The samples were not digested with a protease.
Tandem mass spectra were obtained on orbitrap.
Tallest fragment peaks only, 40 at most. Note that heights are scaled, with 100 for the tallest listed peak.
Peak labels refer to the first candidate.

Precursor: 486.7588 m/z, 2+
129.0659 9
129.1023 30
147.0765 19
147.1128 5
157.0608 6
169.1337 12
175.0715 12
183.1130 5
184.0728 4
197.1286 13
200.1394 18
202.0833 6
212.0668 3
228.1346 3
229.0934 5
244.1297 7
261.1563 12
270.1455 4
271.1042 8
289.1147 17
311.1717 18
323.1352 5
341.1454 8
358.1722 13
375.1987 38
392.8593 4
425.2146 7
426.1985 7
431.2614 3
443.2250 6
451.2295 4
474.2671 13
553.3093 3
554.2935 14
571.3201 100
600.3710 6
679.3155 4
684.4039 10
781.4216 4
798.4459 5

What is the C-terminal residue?
Lysine (K).

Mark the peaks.
147.1128 = y1, 261.1563 = y2, 375.1987 = y3, 474.2671 = y4, 571.3201 = y5, 684.4039 = y6, 798.4459 = y7, 175.0715 = b2, 289.1147 = b3, 129.1023 = y1-H2O, 244.1297 = y2-NH3, 358.1722 = y3-NH3, 554.2935 = y5-NH3, 781.4216 = y7-NH3, 157.0608 = b2-H2O, 271.1042 = b3-H2O, 147.0765 = a2, 169.1337 = internal PV-CO, 184.0728 = internal SN-H2O, 197.1286 = internal PV, 200.1394 = internal NL-CO, 202.0833 = internal SN, 228.1346 = internal NL, 229.0934 = internal NN, 311.1717 = internal PVN, 425.2146 = internal PVNN

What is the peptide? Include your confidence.
  SSNLPVNNK - 0.99

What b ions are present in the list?
b2 and b3.

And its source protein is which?
Ashwin (C2orf49, Q9BVC5), residues 155 to 163.